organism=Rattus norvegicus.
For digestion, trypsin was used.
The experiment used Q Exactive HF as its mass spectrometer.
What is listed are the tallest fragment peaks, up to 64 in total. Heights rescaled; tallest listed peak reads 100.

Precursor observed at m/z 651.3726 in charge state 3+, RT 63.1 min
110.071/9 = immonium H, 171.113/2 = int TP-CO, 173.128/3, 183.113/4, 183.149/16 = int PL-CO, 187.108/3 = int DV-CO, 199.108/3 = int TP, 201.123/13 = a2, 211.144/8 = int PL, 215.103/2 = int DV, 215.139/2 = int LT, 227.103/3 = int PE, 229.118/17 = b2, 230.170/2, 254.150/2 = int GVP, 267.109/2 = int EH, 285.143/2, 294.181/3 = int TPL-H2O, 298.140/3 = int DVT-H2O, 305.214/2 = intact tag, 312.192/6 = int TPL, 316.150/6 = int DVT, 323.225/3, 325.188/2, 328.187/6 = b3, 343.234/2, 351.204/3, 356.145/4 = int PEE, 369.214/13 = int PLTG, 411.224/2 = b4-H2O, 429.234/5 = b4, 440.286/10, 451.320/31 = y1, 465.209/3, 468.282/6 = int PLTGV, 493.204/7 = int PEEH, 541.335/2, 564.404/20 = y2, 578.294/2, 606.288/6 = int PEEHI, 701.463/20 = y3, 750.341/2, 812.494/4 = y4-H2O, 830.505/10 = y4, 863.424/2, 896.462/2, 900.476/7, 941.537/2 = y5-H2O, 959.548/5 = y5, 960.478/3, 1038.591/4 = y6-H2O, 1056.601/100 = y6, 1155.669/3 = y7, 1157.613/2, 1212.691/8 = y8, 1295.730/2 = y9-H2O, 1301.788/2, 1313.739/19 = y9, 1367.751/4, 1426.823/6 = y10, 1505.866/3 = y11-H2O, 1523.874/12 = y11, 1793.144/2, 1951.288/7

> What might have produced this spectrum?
{"LDVTPLTGVPEEHIK[+304.2071]": "confident"}